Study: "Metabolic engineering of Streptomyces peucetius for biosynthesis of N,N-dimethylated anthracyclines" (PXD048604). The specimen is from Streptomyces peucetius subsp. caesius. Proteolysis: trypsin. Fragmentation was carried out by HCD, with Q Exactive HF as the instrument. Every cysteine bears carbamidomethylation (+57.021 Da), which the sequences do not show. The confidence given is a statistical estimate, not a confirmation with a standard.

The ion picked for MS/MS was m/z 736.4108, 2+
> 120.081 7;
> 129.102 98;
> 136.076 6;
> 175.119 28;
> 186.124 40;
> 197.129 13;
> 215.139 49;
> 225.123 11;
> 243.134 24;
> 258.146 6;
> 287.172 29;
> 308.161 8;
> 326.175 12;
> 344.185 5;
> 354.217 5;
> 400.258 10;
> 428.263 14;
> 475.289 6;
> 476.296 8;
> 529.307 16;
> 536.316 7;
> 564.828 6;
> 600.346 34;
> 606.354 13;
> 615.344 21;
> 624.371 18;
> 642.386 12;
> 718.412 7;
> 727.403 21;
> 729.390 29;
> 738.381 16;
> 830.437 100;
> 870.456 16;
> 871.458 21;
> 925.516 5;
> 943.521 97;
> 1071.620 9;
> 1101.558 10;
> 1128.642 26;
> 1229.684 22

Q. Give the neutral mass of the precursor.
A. 1470.807 Da, found by subtracting 1.00728 from the m/z and multiplying the difference by 2.

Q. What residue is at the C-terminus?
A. Residue: arginine (R).

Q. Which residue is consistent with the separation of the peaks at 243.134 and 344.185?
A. The peaks are 101.051 apart, matching threonine (T) with residue mass 101.048.

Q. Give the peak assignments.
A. y8 = 830.437, b9 = 943.521, a2 = 215.139, internal GK = 186.124, y6 = 600.346, internal TGK = 287.172, y7 = 729.390, y1 = 175.119, y11 = 1128.642, b2 = 243.134, y12 = 1229.684, y12++ = 615.344, p-H2O++ = 727.403, b6-H2O = 624.371, b5 = 529.307, y4 = 428.263, internal PV = 197.129, b3-H2O = 326.175, b6 = 642.386, b2-H2O = 225.123, internal LTGK = 400.258, b11 = 1101.558, y10 = 1071.620, y10++ = 536.316, y11++ = 564.828, b3 = 344.185, y3-NH3 = 354.217, b9-H2O = 925.516

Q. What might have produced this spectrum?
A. ELTGKLTEATGPVR
Match confidence: high, 99%
Runners-up: none in contention

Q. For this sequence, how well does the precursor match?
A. Since the calculated m/z is 736.4094, the error works out to +1.9 ppm.